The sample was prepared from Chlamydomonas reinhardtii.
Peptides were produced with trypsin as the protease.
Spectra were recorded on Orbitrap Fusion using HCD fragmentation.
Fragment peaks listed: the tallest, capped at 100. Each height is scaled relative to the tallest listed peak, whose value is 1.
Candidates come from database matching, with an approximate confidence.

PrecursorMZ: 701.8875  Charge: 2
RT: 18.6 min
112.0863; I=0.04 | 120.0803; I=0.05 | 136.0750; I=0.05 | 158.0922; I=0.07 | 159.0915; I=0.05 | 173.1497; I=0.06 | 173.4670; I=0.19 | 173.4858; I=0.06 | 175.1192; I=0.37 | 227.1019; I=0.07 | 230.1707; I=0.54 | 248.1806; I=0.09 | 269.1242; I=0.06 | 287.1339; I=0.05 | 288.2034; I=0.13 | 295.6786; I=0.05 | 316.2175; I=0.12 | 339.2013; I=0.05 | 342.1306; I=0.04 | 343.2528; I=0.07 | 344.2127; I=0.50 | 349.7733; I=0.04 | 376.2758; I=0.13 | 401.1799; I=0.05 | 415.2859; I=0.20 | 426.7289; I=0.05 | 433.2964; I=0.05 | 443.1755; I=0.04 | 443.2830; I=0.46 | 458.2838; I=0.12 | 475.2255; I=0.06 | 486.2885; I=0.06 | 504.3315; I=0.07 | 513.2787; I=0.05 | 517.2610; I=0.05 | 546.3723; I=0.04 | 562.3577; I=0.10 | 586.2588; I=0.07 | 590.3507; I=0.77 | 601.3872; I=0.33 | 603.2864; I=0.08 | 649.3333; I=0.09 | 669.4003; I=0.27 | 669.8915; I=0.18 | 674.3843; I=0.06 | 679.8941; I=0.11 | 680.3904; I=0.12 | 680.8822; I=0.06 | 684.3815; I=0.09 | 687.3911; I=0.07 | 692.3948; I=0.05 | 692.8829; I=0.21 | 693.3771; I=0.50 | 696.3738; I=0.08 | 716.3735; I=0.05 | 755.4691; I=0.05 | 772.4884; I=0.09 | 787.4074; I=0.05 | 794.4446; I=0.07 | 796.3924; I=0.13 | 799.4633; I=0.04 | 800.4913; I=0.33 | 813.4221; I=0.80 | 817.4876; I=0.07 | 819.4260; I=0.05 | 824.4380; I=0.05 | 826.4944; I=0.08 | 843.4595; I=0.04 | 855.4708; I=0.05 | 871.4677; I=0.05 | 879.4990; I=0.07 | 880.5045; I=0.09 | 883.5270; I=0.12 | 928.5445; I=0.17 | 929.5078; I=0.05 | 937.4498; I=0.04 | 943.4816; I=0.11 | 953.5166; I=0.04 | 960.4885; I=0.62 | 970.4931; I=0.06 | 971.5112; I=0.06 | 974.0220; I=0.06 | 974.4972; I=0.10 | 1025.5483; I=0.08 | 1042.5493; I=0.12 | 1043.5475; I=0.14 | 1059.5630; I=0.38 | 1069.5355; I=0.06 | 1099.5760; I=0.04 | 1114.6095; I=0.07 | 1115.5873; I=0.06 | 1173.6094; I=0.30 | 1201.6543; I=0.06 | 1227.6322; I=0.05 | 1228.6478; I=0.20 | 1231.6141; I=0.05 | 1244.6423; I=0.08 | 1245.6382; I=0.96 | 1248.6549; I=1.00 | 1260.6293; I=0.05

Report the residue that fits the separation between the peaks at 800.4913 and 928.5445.
The step is 128.0532; glutamine (Q) has residue mass 128.0586 and matches it.

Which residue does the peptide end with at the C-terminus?
Arginine (R).

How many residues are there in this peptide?
Residue count: 10.

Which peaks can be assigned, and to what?
112.0863 immonium R-NH3; 120.0803 immonium F; 158.0922 y1-NH3; 175.1192 y1; 230.1707 intact tag; 287.1339 y2-NH3; 316.2175 a1; 339.2013 internal-PIQ; 344.2127 b1; 401.1799 y3-NH3; 415.2859 a2; 443.2830 b2; 475.2255 y4; 562.3577 a3; 586.2588 y5-NH3; 590.3507 b3; 603.2864 y5; 669.4003 b4-H2O; 692.8829 precursor-H2O^2; 693.3771 precursor-NH3^2; 716.3735 y6; 772.4884 a5; 796.3924 y7-NH3; 800.4913 b5; 813.4221 y7; 928.5445 b6; 960.4885 y8; 1059.5630 y9; 1228.6478 b9

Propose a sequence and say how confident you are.
[TMT6plex]-NVFPIQGNER
Posterior probability: 99%

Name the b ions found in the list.
b1, b2, b3, b5, b6 and b9.